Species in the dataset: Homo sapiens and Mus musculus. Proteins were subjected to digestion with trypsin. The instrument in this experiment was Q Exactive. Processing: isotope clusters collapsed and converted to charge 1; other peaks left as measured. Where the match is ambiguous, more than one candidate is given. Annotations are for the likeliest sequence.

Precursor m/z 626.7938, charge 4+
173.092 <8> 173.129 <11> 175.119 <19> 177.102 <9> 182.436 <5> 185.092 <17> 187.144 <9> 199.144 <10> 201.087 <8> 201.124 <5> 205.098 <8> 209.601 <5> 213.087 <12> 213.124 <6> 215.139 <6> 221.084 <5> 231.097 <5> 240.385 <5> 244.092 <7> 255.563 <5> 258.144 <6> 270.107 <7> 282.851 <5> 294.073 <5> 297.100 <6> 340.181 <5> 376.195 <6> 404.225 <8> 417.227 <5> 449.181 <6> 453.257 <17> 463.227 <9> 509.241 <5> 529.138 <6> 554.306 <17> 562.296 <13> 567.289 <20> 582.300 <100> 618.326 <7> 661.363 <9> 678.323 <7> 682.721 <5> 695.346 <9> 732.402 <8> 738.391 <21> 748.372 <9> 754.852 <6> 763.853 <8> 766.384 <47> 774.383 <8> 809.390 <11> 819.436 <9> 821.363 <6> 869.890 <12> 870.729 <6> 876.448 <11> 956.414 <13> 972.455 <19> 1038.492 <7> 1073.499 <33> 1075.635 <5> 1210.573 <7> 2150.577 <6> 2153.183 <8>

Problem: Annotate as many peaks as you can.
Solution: b6 (582.300), b8 (766.384), y8 (1073.499), a8 (738.391), y4 (567.289), y1 (175.119), y7 (972.455), a6 (554.306), internal PS (185.092), b5 (453.257), y15^2 (869.890), internal PD (213.087), y6 (809.390), b8-H2O (748.372), y5 (695.346), y3 (404.225), y13^2 (763.853), internal AE-CO (173.092), internal AE (201.087), y5-NH3 (678.323), internal PDG (270.107), y14^2 (821.363), y13-H2O^2 (754.852), b7^2 (340.181), b11-H2O^2 (509.241)

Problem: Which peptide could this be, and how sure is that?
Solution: RPGAAEPSPDGTTGHTYNQYTQR (0.99)

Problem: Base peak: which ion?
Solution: What appears at m/z 582.300 is b6, namely the first 6 residues (RPGAAE), charge 1+.

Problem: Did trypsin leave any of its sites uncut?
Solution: No missed sites.

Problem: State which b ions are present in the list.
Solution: b5, b6, b7 and b8.

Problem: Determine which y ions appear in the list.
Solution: y1, y3, y4, y5, y6, y7, y8, y13, y14 and y15.